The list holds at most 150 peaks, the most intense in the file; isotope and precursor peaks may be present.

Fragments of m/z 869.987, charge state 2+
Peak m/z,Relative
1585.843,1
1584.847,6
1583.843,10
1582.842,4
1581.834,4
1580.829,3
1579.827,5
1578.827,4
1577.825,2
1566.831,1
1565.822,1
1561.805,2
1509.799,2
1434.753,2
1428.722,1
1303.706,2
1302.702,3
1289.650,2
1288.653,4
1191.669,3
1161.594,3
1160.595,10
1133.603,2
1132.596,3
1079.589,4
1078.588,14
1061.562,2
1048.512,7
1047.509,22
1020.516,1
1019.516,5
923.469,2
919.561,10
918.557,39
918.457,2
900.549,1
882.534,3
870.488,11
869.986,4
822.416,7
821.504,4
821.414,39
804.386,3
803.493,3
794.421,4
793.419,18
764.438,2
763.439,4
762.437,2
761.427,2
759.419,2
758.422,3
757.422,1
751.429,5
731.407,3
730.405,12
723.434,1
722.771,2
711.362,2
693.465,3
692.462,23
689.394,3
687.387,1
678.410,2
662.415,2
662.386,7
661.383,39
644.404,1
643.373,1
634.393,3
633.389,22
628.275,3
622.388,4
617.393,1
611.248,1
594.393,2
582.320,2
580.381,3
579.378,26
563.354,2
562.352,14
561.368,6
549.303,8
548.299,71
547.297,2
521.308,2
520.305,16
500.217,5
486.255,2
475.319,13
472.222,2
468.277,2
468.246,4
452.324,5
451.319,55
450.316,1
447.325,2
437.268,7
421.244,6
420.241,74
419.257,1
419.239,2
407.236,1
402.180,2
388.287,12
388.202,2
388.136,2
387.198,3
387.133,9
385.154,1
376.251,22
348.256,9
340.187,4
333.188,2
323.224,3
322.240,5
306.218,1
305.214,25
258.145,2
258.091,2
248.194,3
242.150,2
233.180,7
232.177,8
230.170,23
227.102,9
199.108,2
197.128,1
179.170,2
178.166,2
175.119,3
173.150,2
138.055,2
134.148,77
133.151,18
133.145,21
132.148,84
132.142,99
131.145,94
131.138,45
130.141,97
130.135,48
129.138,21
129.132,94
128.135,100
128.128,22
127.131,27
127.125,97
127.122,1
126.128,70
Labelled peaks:
  126.128 reporter
  127.122 reporter
  127.125 reporter
  127.131 reporter
  128.128 reporter
  128.135 reporter
  129.132 reporter
  129.138 reporter
  130.135 reporter
  130.141 reporter
  131.138 reporter
  131.145 reporter
  132.142 reporter
  132.148 reporter
  133.145 reporter
  133.151 reporter
  134.148 reporter
  199.108 int PE-CO
  227.102 int PE
  242.150 int QI
  258.091 int C(+57.02)P
  305.214 cleaved tag
  306.218 cleaved tag iso1
  340.187 int PEI
  387.133 int C(+57.02)PE
  388.136 int C(+57.02)PE iso1
  402.180 int QIC(+57.02)
  420.241 b1
  421.244 b1 iso1
  451.319 y1
  452.324 y1 iso1
  468.246 int PEIQ
  500.217 int IC(+57.02)PE
  520.305 a2
  521.308 a2 iso1
  548.299 b2
  549.303 b2 iso1
  561.368 y2-H2O
  562.352 y2-NH3
  563.354 y2-NH3 iso1
  579.378 y2
  580.381 y2 iso1
  633.389 a3
  634.393 a3 iso1
  643.373 b3-H2O
  661.383 b3
  662.386 b3 iso1
  692.462 y3
  693.465 y3 iso1
  793.419 a4
  794.421 a4 iso1
  803.493 y4-H2O
  804.386 b4-NH3
  821.414 b4
  821.504 y4
  822.416 b4 iso1
  869.986 precursor^2
  900.549 y5-H2O
  918.557 y5
  919.561 y5 iso1
  1019.516 a6
  1020.516 a6 iso1
  1047.509 b6
  1048.512 b6 iso1
  1061.562 y6-NH3
  1078.588 y6
  1079.589 y6 iso1
  1132.596 a7
  1133.603 a7 iso1
  1160.595 b7
  1161.594 b7 iso1
  1191.669 y7
  1288.653 b8
  1289.650 b8 iso1
  1302.702 y8-NH3
  1303.706 y8-NH3 iso1
Matches: {"(+304.21)-DQIC(+57.02)PEIQK(+304.21)": "99%"}
Mods: a TMTpro tag on the N-terminus, carbamidomethylation on C4 and a TMTpro tag on K9; Chemical formula: C63[13C]14H129N15[15N]4O23S; Monoisotopic mass: 1737.9581 Da; Intensity explained: 86%; Backbone bonds with an ion: 8 of 8; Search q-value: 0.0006; Residues the ladder does not order: none

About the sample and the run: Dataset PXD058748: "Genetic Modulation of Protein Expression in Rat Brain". The origin of the sample is Rattus norvegicus. Sample conditions: material: whole brain. Proteolysis: trypsin. Instrument: Orbitrap Fusion; fragmentation: HCD.